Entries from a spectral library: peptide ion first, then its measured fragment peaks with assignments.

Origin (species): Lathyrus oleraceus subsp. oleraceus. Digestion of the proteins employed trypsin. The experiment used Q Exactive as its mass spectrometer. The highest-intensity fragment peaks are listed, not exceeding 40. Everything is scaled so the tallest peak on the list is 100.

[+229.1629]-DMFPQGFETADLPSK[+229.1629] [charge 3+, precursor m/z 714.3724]
- 115.0868  5
- 120.0809  38 [Imm-F]
- 173.0920  4 [TA internal]
- 177.1022  11 [GF-28 internal]
- 195.0764  3
- 205.0971  6 [GF internal]
- 213.0868  6
- 226.1185  13 [PQ internal]
- 230.1700  20 [tag ion]
- 253.2477  28
- 255.2554  27
- 257.2627  23
- 259.2666  16
- 266.1133  5
- 277.1180  4 [FE internal]
- 283.1399  9 [PQG internal]
- 288.1189  7 [TAD internal]
- 345.1968  21 [b1]
- 376.2753  25 [y1]
- 448.2427  11 [a2]
- 463.3076  26 [y2]
- 473.2915  3
- 475.2328  4
- 476.2373  41 [b2]
- 542.3498  3 [y3-18]
- 559.3565  3
- 560.3601  100 [y3]
- 595.3107  26 [a3]
- 623.3055  99 [b3]
- 673.4438  13 [y4]
- 720.3575  9 [b4]
- 737.3853  8
- 788.4703  8 [y5]
- 820.4218  9 [a5]
- 848.4167  31 [b5]
- 888.4116  5 [b6-17]
- 905.4381  51 [b6]
- 1024.5132  6 [a7]
- 1052.5055  7 [b7]
- 1181.5482  3 [b8]
Conf.: 99%

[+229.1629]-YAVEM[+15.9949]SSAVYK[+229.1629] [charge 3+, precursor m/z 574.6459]
- 110.0712  4
- 120.0810  4
- 136.0757  14 [Imm-Y]
- 143.1180  5
- 157.0608  4
- 173.1495  3
- 195.0767  5
- 213.0869  11
- 217.0641  6
- 222.0872  4
- 228.0977  4
- 230.1701  43 [tag ion]
- 253.2479  67
- 255.2526  53
- 257.2613  34
- 259.0746  9 [EM[+15.9949]-18 internal]
- 259.2686  27
- 277.0852  15 [EM[+15.9949] internal]
- 305.1241  4
- 365.2383  8 [a1]
- 376.2755  51 [y1]
- 393.2332  22 [b1]
- 436.2757  10 [a2]
- 464.2707  77 [b2]
- 535.3442  14 [a3]
- 539.3391  93 [y2]
- 563.3391  95 [b3]
- 638.4069  28 [y3]
- 664.3865  11 [a4]
- 692.3812  100 [b4]
- 709.4455  15 [y4]
- 775.4168  13 [b5-64]
- 796.4748  3 [y5]
- 839.4181  11 [b5]
- 844.4396  6
- 862.4508  4 [b6-64]
- 913.4625  9
- 931.4731  7
- 995.4688  4 [b7-18]
- 1074.5048  4
Conf.: 99%

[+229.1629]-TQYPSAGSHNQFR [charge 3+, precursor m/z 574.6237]
- 110.0716  30 [Imm-H]
- 136.0757  57 [Imm-Y]
- 157.0971  4 [PS-28 internal]
- 167.0815  6 [PS-18 internal]
- 175.1190  14 [y1]
- 185.0921  4 [PS internal]
- 225.0981  5 [SH internal]
- 230.1702  21 [tag ion]
- 243.1087  5 [NQ internal]
- 252.1090  7 [HN internal]
- 253.2483  19
- 255.2550  20
- 257.2611  21
- 259.2671  18
- 287.1915  6
- 303.2229  8 [a1]
- 305.1611  4 [y2-17]
- 313.2071  4
- 315.1774  4
- 322.1867  5 [y2]
- 331.2176  28 [b1]
- 348.2442  14
- 351.3116  4
- 415.2503  7
- 431.2814  19 [a2]
- 441.2657  11 [b2-18]
- 450.2454  8 [y3]
- 459.2764  100 [b2]
- 467.2009  4 [SHNQ internal]
- 547.2625  7 [y4-17]
- 564.2886  26 [y4]
- 594.3447  32 [a3]
- 622.3395  57 [b3]
- 701.3486  22 [y5]
- 788.4105  5 [b5-18]
- 806.4241  8 [b5]
- 845.4003  25 [y7]
- 916.4384  14 [y8]
- 1003.4719  20 [y9]
- 1100.5232  13 [y10]
Conf.: 99%

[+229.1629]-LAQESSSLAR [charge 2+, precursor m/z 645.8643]
- 112.0871  5 [Imm-R-17]
- 116.0707  5
- 158.0925  12 [y1-17]
- 173.1496  6
- 175.1190  49 [y1]
- 186.1531  7
- 188.1597  6
- 200.1032  5
- 230.1702  74 [tag ion]
- 247.1967  6
- 253.2458  100
- 255.2571  87
- 257.2602  61
- 259.2659  59
- 273.2120  5
- 304.1619  5
- 315.2593  12 [a1]
- 316.2178  4
- 329.2386  6
- 343.2540  18 [b1]
- 344.2135  9
- 376.2757  6
- 403.2502  7
- 414.2914  8 [b2]
- 431.2449  6
- 457.2512  8
- 542.3485  13 [b3]
- 547.2761  5
- 620.3377  11 [y6]
- 671.3932  9 [b4]
- 758.4262  6 [b5]
- 827.4425  5 [b6-18]
- 845.4570  5 [b6]
- 914.4749  7 [b7-18]
- 932.4899  10 [b7]
- 948.4763  14 [y9]
- 1118.5831  6
- 1132.5955  13
- 1135.6046  18
- 1290.7238  28 [precursor]
Conf.: 99%

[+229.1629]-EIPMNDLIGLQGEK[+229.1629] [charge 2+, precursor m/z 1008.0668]
- 110.0716  7
- 120.0809  16
- 136.0756  4
- 173.1495  5
- 175.1190  4
- 229.1005  4 [PM internal]
- 230.1701  65 [tag ion]
- 241.0818  4
- 253.2476  100
- 255.2530  72
- 257.1132  5
- 257.2610  45
- 259.2677  34
- 331.2174  35 [a1]
- 343.1422  5 [PMN internal]
- 358.2097  4
- 359.2123  100 [b1]
- 376.2754  26 [y1]
- 412.1642  4
- 444.3017  23 [a2]
- 447.3126  7
- 458.1697  17 [PMND internal]
- 472.2972  34 [b2]
- 483.2883  5
- 511.2832  10
- 543.2582  5
- 562.3403  15 [y3]
- 648.3409  4
- 672.3915  5 [y4-18]
- 673.3753  4 [y4-17]
- 690.3963  10 [y4]
- 700.3912  5 [b4]
- 803.4793  4 [y5]
- 860.5035  18 [y6]
- 929.4614  27 [b6]
- 973.5864  12 [y7]
- 1042.5487  5 [b7]
- 1086.6714  8 [y8]
- 1543.8446  8 [y12]
- 1709.9847  4
Conf.: 99%